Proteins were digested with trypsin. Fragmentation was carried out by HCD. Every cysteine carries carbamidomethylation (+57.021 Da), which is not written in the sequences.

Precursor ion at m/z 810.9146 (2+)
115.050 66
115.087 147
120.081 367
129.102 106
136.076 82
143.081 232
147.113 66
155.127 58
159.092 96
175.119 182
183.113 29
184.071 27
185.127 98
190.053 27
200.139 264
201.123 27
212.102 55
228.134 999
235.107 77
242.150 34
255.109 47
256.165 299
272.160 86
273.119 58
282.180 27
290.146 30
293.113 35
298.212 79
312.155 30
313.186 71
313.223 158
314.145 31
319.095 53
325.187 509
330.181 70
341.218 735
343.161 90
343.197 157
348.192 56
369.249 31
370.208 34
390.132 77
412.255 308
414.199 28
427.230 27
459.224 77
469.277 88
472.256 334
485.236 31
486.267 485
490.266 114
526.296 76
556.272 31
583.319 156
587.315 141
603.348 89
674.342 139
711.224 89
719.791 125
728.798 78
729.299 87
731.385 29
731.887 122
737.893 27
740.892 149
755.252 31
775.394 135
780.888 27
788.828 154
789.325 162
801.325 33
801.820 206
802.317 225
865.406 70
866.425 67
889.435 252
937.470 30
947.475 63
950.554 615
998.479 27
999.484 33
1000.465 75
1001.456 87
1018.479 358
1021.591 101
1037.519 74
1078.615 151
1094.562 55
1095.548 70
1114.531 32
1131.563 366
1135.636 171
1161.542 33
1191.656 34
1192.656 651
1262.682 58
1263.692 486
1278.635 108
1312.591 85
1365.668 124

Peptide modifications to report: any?
Yes, record carbamylation on the N-terminus.

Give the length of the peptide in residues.
Number of residues: 14.

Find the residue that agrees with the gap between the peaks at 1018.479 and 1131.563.
The peaks are 113.084 apart, matching leucine or isoleucine (L/I) with residue mass 113.084.

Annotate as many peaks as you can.
| m/z | ion |
|---|---|
| 175.119 | y1 |
| 290.146 | y2 |
| 486.267 | y4 |
| 587.315 | y5 |
| 674.342 | y6 |
| 775.394 | y7 |
| 889.435 | y8 |
| 1018.479 | y9 |
| 1131.563 | y10 |
| 1278.635 | y11 |
| 1365.668 | y12 |
| 143.081 | b1 |
| 256.165 | b2 |
| 343.197 | b3 |
| 490.266 | b4 |
| 603.348 | b5 |
| 947.475 | b8 |
| 273.119 | y2-NH3 |
| 1000.465 | y9-H2O |
| 1001.456 | y9-NH3 |
| 1114.531 | y10-NH3 |
| 325.187 | b3-H2O |
| 472.256 | b4-H2O |
| 115.087 | a1 |
| 312.155 | PVD internal |
| 330.181 | ISF-H2O internal |
| 348.192 | ISF internal |
| 120.081 | imm F |

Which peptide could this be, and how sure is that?
1. [+43.0058]-VISFIENTSTPVDR, 99%

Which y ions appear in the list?
y1, y2, y4, y5, y6, y7, y8, y9, y10, y11 and y12.